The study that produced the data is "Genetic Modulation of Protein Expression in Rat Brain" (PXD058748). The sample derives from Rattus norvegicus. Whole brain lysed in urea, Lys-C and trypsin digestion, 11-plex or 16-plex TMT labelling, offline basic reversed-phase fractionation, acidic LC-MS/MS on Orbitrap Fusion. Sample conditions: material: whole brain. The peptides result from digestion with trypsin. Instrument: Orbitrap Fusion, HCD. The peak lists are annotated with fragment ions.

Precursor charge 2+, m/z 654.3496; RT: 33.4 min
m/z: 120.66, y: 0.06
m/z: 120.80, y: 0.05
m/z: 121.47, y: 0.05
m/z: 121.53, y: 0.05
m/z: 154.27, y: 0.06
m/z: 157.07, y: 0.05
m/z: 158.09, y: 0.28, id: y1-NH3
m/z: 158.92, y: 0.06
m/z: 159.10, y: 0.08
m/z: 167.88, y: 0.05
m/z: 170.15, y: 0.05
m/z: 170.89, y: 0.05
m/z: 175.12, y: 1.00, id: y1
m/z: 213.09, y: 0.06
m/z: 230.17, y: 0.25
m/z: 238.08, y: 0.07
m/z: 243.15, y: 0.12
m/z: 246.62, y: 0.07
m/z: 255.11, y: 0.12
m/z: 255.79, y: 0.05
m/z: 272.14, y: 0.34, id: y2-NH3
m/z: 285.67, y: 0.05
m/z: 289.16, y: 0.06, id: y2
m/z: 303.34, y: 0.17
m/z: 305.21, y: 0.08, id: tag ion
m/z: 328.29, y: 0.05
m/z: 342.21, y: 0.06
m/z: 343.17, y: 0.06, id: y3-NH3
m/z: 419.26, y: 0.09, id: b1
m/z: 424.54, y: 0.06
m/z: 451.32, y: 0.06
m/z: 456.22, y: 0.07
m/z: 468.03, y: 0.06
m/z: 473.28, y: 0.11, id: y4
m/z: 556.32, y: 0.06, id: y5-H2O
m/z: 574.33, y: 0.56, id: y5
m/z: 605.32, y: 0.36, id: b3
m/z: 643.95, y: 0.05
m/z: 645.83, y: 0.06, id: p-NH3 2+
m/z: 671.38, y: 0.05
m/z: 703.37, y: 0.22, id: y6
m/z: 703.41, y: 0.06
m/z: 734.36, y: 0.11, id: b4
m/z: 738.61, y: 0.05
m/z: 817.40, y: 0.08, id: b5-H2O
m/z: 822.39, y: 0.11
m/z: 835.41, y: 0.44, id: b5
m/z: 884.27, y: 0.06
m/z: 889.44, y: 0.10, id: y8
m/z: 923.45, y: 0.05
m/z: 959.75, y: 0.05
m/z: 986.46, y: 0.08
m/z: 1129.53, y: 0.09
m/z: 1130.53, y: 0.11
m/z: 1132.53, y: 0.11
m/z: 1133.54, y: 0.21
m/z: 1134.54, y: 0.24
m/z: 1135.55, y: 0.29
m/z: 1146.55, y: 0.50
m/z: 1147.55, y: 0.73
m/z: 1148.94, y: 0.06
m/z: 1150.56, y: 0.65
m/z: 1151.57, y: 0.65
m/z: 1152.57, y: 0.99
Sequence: [TMTpro]-NGEETLANR
Est. probability: 99%
PTMs: a TMTpro tag on the N-terminus
Formula: C47[13C]7H91N15[15N]2O20
Calculated monoisotopic mass: 1306.6802 Da
Bond coverage: 6 of 8
Protein's organism: Rattus norvegicus
Observed mass: 1306.685 Da